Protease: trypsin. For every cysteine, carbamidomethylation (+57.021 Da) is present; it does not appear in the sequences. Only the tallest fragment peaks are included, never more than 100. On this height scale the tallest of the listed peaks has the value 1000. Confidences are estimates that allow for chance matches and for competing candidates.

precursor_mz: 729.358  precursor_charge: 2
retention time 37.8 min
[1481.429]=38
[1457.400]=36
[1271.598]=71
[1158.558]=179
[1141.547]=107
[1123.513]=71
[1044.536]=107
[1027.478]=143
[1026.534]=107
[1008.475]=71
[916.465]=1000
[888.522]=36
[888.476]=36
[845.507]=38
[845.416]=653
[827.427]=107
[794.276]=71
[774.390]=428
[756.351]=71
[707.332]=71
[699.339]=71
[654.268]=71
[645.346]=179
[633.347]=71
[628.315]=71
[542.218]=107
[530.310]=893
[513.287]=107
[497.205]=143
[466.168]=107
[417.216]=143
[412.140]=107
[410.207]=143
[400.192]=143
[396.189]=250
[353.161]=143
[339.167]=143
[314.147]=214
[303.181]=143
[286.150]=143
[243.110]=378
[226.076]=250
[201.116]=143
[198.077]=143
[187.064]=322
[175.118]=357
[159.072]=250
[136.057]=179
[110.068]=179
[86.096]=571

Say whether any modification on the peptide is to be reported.
None to report.

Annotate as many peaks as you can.
m/z 175.118: y1
m/z 303.181: y2
m/z 417.216: y3
m/z 530.310: y4
m/z 645.346: y5
m/z 774.390: y6
m/z 845.416: y7
m/z 916.465: y8
m/z 1044.536: y9
m/z 1158.558: y10
m/z 1271.598: y11
m/z 187.064: b2
m/z 286.150: y2-NH3
m/z 400.192: y3-NH3
m/z 513.287: y4-NH3
m/z 628.315: y5-NH3
m/z 756.351: y6-H2O
m/z 827.427: y7-H2O
m/z 1026.534: y9-H2O
m/z 1027.478: y9-NH3
m/z 1141.547: y10-NH3
m/z 396.189: b4-H2O
m/z 159.072: a2
m/z 243.110: int NQ
m/z 314.147: int NQA
m/z 86.096: L/I immonium

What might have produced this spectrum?
DALNQAAEDLNQR
Reliability: 0.99